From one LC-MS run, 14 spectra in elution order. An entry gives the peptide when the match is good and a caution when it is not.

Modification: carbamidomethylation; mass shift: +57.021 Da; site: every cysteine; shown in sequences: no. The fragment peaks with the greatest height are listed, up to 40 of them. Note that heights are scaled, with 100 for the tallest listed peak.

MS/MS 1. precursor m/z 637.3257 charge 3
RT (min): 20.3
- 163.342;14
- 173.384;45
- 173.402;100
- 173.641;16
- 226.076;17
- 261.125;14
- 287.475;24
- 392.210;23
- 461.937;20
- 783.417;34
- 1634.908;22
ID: PKPTVSEVSDSPSQQPAR
Match probability: 0.60
Explained peaks: y7 at 783.417; y7^2 at 392.210

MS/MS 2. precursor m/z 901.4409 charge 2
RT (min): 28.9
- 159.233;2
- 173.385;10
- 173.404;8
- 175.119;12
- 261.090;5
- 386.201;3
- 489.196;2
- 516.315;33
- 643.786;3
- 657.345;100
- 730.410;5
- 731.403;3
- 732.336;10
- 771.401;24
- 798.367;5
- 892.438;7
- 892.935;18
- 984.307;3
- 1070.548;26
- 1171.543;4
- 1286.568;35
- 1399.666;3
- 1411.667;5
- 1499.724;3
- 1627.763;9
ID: MEIDSRPNEVDIVER
Match probability: 0.99
Modifications: none
Formula: C74H124N22O28S
Matched intensity: 88%
Order taken from the database: M1-E2, I3-D4, S5-R6, P7-E9, I12-E14
Explained peaks: y1 at 175.119; y4 at 516.315; y6 at 730.410; y9 at 1070.548; y11^2 at 657.345; y13^2 at 771.401; b2 at 261.090; b4 at 489.196; b6 at 732.336; b10 at 1171.543; b11 at 1286.568; b11^2 at 643.786; b14 at 1627.763; y3-NH3 at 386.201; prec-H2O^2 at 892.438; prec-NH3^2 at 892.935

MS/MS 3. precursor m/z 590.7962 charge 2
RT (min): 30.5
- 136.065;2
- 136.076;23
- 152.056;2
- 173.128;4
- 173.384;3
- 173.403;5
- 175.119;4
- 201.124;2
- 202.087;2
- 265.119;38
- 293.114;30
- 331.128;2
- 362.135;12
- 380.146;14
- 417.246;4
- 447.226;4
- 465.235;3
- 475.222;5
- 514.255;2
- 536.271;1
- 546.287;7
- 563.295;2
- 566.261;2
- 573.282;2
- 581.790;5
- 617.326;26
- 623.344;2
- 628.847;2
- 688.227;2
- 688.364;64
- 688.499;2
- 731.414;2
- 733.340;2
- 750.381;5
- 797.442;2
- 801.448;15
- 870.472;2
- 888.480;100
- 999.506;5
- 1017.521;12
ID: YESIAAEIER
Match probability: 0.99
Modifications: none
Formula: C51H81N13O19
Matched intensity: 88%
Order taken from the database: I8-E9
Explained peaks: y1 at 175.119; y3 at 417.246; y4 at 546.287; y5 at 617.326; y6 at 688.364; y7 at 801.448; y8 at 888.480; y9 at 1017.521; b2 at 293.114; b3 at 380.146; y8-H2O at 870.472; y9-H2O at 999.506; b3-H2O at 362.135; b4-H2O at 475.222; a2 at 265.119; prec-H2O^2 at 581.790; int SI-CO at 173.128; int SI at 201.124; Imm-Y at 136.076

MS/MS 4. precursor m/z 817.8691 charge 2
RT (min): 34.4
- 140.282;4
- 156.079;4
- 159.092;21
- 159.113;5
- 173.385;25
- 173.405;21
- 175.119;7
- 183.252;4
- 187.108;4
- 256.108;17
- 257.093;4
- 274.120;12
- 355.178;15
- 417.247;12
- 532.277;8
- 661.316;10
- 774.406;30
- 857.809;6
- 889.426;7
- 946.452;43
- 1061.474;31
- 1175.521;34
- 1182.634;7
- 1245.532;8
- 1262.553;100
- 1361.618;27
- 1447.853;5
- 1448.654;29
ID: WSVSNDGDLEDLER
Match probability: 0.99
Modifications: none
Formula: C68H103N19O28
Matched intensity: 84%
Order taken from the database: L12-E13
Explained peaks: y1 at 175.119; y3 at 417.247; y4 at 532.277; y5 at 661.316; y6 at 774.406; y7 at 889.426; y8 at 946.452; y9 at 1061.474; y10 at 1175.521; y11 at 1262.553; y12 at 1361.618; y13 at 1448.654; b2 at 274.120; y11-NH3 at 1245.532; b2-H2O at 256.108; b3-H2O at 355.178; int SV-CO at 159.113; int SV at 187.108; Imm-W at 159.092

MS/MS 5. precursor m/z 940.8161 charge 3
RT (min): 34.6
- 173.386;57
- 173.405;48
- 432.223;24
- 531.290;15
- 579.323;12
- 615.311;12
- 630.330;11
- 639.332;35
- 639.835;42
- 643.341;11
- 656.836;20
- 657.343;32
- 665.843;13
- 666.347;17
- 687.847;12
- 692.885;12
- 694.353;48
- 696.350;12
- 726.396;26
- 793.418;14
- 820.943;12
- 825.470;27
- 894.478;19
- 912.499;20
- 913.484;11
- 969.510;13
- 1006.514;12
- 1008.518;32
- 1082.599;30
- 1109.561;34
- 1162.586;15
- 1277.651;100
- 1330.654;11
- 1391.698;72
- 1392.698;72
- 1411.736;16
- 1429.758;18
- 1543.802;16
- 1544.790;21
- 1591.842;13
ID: VTHQLFVSGLM[+15.9949]TVNPATNTVYVNNGK
Match probability: 0.99
Modifications: oxidation on M11
Formula: C124H198N34O39S
Matched intensity: 80%
Order taken from the database: V1-L5, P15-A16, N23-K26
Explained peaks: y4 at 432.223; y5 at 531.290; y6 at 694.353; y7 at 793.418; y8 at 894.478; y9 at 1008.518; y10 at 1109.561; y12 at 1277.651; y12^2 at 639.332; y13 at 1391.698; y13^2 at 696.350; b5 at 579.323; b6 at 726.396; b7 at 825.470; b8 at 912.499; b9 at 969.510; b10 at 1082.599; b11^2 at 615.311; b12^2 at 665.843; b13 at 1429.758; b14 at 1543.802; y11-H2O at 1162.586; y12-H2O^2 at 630.330; y13-NH3^2 at 687.847; b12-H2O^2 at 656.836; b12-NH3^2 at 657.343; b13-H2O at 1411.736; y12^2 M+1 at 639.835; b12^2 M+1 at 666.347; y13 M+1 at 1392.698

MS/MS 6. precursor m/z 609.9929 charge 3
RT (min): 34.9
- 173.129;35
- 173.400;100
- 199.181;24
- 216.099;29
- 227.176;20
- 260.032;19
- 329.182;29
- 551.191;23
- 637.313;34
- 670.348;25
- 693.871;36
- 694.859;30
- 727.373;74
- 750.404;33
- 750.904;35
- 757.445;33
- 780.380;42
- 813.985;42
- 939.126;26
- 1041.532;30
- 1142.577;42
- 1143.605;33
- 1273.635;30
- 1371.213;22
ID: NTILIMTSNLGSADLHK
Match probability: 0.90
Modifications: none
Formula: C78H134N22O26S
Matched intensity: 43%
Order taken from the database: N1-T2, S8-L10, S12-K17
Explained peaks: y6 at 670.348; y7 at 727.373; y10 at 1041.532; y11 at 1142.577; y12 at 1273.635; y12^2 at 637.313; y14^2 at 750.404; b2 at 216.099; b3 at 329.182; y14^2 M+1 at 750.904

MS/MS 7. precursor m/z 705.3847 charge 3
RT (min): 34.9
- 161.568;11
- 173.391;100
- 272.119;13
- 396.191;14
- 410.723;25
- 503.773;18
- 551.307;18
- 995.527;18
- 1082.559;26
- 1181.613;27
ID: LPGVSTQHIVSPGVYQLYR
Match probability: 0.60
Explained peaks: y8 at 995.527; y9 at 1082.559; y10 at 1181.613; b8^2 at 410.723; b11-H2O^2 at 551.307

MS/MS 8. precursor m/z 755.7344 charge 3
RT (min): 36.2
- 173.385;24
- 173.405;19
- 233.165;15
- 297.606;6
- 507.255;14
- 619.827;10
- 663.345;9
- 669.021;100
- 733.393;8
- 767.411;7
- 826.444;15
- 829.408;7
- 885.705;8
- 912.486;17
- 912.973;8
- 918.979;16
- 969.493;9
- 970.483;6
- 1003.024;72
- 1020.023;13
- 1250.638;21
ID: FIPAGQSVSKPAIDSFLSASSR
Match probability: 0.90
Modifications: none
Formula: C101H161N27O32
Matched intensity: 66%
Order taken from the database: F1-I2, P3-A4, G5-Q6, S7-V8, S9-K10, P11-S15, F16-L17, S18-R22
Explained peaks: y5 at 507.255; y7 at 767.411; y12 at 1250.638; y14^2 at 733.393; y16^2 at 826.444; y18^2 at 918.979; y20^2 at 1003.024; y20^3 at 669.021; a2 at 233.165

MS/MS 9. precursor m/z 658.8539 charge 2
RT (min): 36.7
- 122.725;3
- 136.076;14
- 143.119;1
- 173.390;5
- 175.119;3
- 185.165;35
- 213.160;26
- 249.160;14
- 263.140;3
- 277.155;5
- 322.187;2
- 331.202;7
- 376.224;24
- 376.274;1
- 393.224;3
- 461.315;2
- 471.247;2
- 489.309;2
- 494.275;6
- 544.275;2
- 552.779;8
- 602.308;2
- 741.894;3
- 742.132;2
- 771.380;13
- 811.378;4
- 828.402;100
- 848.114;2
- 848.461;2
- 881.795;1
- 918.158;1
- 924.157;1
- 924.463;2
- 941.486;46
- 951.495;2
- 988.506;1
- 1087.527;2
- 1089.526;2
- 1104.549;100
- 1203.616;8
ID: IVYLGNYTAFR
Match probability: 0.99
Modifications: none
Formula: C63H93N15O16
Matched intensity: 92%
Order taken from the database: N6-Y7
Explained peaks: y1 at 175.119; y2 at 322.187; y3 at 393.224; y4 at 494.275; y6 at 771.380; y7 at 828.402; y8 at 941.486; y8^2 at 471.247; y9 at 1104.549; y9^2 at 552.779; y10 at 1203.616; y10^2 at 602.308; b2 at 213.160; b3 at 376.224; b4 at 489.309; y7-NH3 at 811.378; y8-NH3 at 924.463; y9-NH3 at 1087.527; a2 at 185.165; a4 at 461.315; int YL-CO at 249.160; int VY at 263.140; int YL at 277.155; Imm-Y at 136.076

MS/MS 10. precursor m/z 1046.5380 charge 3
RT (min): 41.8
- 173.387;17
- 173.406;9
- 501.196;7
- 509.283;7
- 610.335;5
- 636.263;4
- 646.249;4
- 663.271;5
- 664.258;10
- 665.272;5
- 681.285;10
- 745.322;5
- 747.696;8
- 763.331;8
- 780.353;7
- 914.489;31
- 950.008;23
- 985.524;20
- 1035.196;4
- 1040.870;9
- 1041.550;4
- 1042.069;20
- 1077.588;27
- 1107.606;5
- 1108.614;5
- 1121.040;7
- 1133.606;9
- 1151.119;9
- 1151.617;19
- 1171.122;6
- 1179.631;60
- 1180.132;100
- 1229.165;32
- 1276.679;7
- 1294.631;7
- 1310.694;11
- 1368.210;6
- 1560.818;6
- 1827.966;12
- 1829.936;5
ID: STTNNYVGFALAAPAVAQEVHTALTTPQHK
Match probability: 0.90
Modifications: none
Formula: C139H217N39O44
Matched intensity: 82%
Order taken from the database: S1-N5, P14-V16, A17-V20, H21-T25, P27-K30
Explained peaks: y4 at 509.283; y5 at 610.335; y10 at 1133.606; y14 at 1560.818; y17 at 1827.966; y17^2 at 914.489; y18^2 at 950.008; y19^2 at 985.524; y20^2 at 1042.069; y21^2 at 1077.588; y22^2 at 1151.119; y23^2 at 1179.631; y24^2 at 1229.165; y25^2 at 1310.694; b6 at 681.285; b7 at 780.353; y23-NH3^2 at 1171.122; b5-NH3 at 501.196; b6-H2O at 663.271; b6-NH3 at 664.258; b7-NH3 at 763.331; prec-NH3^3 at 1040.870; y22^2 M+1 at 1151.617; y23^2 M+1 at 1180.132

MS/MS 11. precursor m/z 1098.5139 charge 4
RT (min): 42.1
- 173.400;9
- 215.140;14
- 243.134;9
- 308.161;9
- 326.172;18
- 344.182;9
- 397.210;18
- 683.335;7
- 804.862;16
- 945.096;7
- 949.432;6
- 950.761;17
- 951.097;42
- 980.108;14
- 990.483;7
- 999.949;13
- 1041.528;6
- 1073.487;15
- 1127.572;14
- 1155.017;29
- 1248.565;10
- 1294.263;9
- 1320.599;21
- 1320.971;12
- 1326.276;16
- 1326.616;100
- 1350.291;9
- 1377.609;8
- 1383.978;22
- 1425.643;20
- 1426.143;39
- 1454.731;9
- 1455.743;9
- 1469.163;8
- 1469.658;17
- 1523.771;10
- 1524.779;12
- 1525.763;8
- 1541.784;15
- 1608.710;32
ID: ELTAPPFGHFPFLSPNGSSVYFTTSTPGSEETCESDIEKK
Match probability: 0.90
Modifications: only the fixed ones
Formula: C196H288N46O67S
Matched intensity: 57%
Order taken from the database: E1-L2, P5-L13, P15-V20, T24-T26, P27-K40
Explained peaks: y14 at 1608.710; y14^2 at 804.862; y17^2 at 949.432; y18^2 at 999.949; y19^2 at 1073.487; y20^2 at 1155.017; y26^2 at 1425.643; y26^3 at 950.761; y27^2 at 1469.163; y36^3 at 1326.276; b2 at 243.134; b3 at 344.182; b14 at 1541.784; b3-H2O at 326.172; b4-H2O at 397.210; b14-H2O at 1523.771; a2 at 215.140; int PPFGHF at 683.335; y26^3 M+1 at 951.097; y26^2 M+1 at 1426.143; y27^2 M+1 at 1469.658; b14-H2O M+1 at 1524.779

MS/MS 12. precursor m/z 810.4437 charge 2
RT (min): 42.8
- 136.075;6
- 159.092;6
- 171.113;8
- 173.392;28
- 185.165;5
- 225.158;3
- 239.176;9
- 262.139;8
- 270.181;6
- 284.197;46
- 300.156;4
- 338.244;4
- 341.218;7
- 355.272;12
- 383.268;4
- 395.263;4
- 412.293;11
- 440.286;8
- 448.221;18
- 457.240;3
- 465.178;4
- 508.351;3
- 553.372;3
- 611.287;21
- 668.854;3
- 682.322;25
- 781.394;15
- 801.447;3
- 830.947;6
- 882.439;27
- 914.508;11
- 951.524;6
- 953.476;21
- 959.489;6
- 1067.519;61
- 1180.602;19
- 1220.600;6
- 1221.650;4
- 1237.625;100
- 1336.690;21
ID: LGLVGLNATVAYWDK
Match probability: 0.99
Modifications: none
Formula: C76H118N18O21
Matched intensity: 81%
Order taken from the database: L1-G2, D14-K15
Explained peaks: y2 at 262.139; y3 at 448.221; y4 at 611.287; y5 at 682.322; y6 at 781.394; y7 at 882.439; y8 at 953.476; y9 at 1067.519; y10 at 1180.602; y11 at 1237.625; y12 at 1336.690; y12^2 at 668.854; b2 at 171.113; b3 at 284.197; b4 at 383.268; b5 at 440.286; b6 at 553.372; y11-NH3 at 1220.600; a4 at 355.272; a5 at 412.293; prec-H2O^2 at 801.447; int GLV at 270.181; int YWD at 465.178; Imm-Y at 136.075; Imm-W at 159.092

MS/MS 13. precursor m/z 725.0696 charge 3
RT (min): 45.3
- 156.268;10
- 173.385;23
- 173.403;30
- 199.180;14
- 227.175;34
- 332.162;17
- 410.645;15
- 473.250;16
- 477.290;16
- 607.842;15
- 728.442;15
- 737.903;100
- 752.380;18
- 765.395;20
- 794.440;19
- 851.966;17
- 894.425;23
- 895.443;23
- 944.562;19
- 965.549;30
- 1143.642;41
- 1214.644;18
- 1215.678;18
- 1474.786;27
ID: ILMLDIPYAPSELIEATKR
Match probability: 0.90
Modifications: none
Formula: C99H165N23O29S
Matched intensity: 52%
Order taken from the database: M3-L4, P7-Y8, P10-S11, E12-R19
Explained peaks: y10 at 1143.642; y11^2 at 607.842; y13 at 1474.786; y13^2 at 737.903; y14^2 at 794.440; y15^2 at 851.966; b2 at 227.175; b11 at 1214.644; a2 at 199.180; int PYA at 332.162

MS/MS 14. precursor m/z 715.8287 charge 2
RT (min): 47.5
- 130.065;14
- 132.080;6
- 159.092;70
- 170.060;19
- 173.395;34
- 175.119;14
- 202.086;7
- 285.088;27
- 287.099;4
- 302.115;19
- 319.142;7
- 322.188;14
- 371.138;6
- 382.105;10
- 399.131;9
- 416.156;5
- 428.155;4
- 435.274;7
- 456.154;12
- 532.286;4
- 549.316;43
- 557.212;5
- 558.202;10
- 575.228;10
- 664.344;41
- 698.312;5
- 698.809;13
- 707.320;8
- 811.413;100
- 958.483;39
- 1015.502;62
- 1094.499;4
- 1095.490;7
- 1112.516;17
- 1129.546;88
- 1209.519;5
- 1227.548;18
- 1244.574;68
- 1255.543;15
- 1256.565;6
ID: WDNGFFDNLFR
Match probability: 0.99
Modifications: none
Formula: C68H87N17O18
Matched intensity: 76%
Order taken from the database: none
Explained peaks: y1 at 175.119; y2 at 322.188; y3 at 435.274; y4 at 549.316; y5 at 664.344; y6 at 811.413; y7 at 958.483; y8 at 1015.502; y9 at 1129.546; y10 at 1244.574; b2 at 302.115; b3 at 416.156; y4-NH3 at 532.286; y9-NH3 at 1112.516; y10-NH3 at 1227.548; b3-NH3 at 399.131; b4-NH3 at 456.154; prec-NH3^2 at 707.320; int DNG at 287.099; int NGF at 319.142; Imm-W at 159.092

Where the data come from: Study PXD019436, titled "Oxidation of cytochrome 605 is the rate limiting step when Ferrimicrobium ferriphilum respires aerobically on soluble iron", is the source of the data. This sample is of Ferrimicrobium acidiphilum DSM 19497 origin. Sample details: run type: fraction series; strain: DSM 19497; material: cells; fraction: basic reverse phase fraction 04. Cleaved with trypsin. Note that the data were acquired on Orbitrap Fusion with HCD fragmentation.